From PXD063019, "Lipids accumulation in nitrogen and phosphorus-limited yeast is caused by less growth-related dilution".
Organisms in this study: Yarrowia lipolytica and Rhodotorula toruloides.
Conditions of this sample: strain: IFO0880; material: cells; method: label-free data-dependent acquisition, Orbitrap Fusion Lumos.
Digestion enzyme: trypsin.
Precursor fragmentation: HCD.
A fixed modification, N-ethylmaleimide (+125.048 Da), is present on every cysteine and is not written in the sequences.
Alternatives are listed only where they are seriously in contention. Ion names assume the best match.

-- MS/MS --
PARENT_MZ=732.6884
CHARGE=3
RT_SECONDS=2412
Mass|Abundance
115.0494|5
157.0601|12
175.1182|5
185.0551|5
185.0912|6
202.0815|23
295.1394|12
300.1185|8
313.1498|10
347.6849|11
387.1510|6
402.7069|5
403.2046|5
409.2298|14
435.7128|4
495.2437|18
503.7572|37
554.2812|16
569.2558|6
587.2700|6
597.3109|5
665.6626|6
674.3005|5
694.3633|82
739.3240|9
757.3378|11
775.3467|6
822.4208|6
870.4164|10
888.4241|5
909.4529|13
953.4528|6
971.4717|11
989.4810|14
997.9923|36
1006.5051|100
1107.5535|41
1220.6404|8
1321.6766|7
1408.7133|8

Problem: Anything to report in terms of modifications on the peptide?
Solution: Nope.

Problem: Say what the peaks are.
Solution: y1 +R at 175.1182; y3 +PH at 409.2298; y5 +ST at 597.3109; y6 +P at 694.3633; y6^2 at 347.6849; y7 +Q at 822.4208; y8 +S at 909.4529; y9 +P at 1006.5051; y9^2 at 503.7572; y10 +T at 1107.5535; y10^2 at 554.2812; y11 +I at 1220.6404; y12 +T at 1321.6766; y13 +S at 1408.7133; y19^2 at 997.9923; y19^3 at 665.6626; b2 +SN at 202.0815; y7-H2O^2 at 402.7069; y7-NH3^2 at 403.2046; y9-NH3 at 989.4810; y9-NH3^2 at 495.2437; b2-NH3 at 185.0551; int. PS at 185.0912; int. PSQ-H2O at 295.1394; int. PSD at 300.1185; int. PSQ at 313.1498; int. PSDS at 387.1510; int. PSDSSL at 587.2700

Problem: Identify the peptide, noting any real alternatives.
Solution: SNPSDSSLSTITPSQPSTPHR (high)